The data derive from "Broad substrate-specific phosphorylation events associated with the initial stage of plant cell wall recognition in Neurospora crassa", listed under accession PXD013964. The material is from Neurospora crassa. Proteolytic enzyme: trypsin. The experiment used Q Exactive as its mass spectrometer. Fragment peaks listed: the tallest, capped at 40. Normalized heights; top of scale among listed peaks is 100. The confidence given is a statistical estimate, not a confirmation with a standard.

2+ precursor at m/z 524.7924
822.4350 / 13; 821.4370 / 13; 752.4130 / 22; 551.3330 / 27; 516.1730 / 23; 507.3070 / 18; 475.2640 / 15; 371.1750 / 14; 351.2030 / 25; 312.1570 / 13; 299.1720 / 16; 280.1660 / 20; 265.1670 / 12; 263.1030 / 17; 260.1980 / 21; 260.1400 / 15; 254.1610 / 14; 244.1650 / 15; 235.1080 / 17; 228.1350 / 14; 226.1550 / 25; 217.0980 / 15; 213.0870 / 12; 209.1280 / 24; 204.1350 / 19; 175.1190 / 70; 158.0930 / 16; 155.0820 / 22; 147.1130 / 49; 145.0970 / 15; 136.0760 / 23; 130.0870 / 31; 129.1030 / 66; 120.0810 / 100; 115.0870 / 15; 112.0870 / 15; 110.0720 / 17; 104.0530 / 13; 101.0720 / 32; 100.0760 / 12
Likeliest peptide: ATQAVQVFGK (prob. 0.90)
Formula: C47H77N13O14
Calculated mass: 1047.5713 Da
Matched intensity: 40%
Backbone bonds with an ion: 3 of 9
Protein match: Small ribosomal subunit protein uS9 (rps-16, Q7SFJ9)
Position in protein: 2-11
Organism: Neurospora crassa
Order not shown by the fragments: A1-V7
Annotated peaks:
101.0720: Q immonium
120.0810: F immonium
129.1030: y1-18
130.0870: y1-17
145.0970: a2
147.1130: y1
155.0820: b2-18
204.1350: y2
299.1720: int QAV
351.2030: y3